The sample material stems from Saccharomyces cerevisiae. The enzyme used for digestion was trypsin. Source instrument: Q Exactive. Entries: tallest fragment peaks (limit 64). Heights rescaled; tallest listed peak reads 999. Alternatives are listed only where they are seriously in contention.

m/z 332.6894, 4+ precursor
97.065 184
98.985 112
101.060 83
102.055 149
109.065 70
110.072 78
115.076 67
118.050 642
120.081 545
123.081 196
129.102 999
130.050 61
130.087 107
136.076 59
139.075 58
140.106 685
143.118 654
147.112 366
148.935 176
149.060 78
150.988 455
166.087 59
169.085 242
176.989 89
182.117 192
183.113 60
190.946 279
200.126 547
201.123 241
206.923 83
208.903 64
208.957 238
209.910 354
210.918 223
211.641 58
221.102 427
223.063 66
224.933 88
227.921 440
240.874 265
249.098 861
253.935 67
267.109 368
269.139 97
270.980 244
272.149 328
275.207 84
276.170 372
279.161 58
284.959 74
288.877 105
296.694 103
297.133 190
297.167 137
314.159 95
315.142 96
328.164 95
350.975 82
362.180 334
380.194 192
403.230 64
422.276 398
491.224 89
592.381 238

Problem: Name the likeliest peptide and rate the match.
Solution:
- EHLENLGIFKK (0.99)

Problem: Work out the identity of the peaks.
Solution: 102.055 = a1; 110.072 = imm. H; 120.081 = imm. F; 129.102 = y1-H2O; 130.087 = y1-NH3; 147.112 = y1; 211.641 = y3^2; 249.098 = b2-H2O; 267.109 = b2; 275.207 = y2; 296.694 = y5^2; 362.180 = b3-H2O; 380.194 = b3; 422.276 = y3; 491.224 = b4-H2O; 592.381 = y5

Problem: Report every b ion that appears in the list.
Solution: b2 and b3.

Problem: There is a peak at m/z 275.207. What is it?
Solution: m/z 275.207 is identified as y2, representing the last 2 residues (KK), charge 1+.

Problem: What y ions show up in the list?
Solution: y1, y2, y3 and y5.

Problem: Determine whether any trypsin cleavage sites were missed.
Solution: 1 in total, after K10.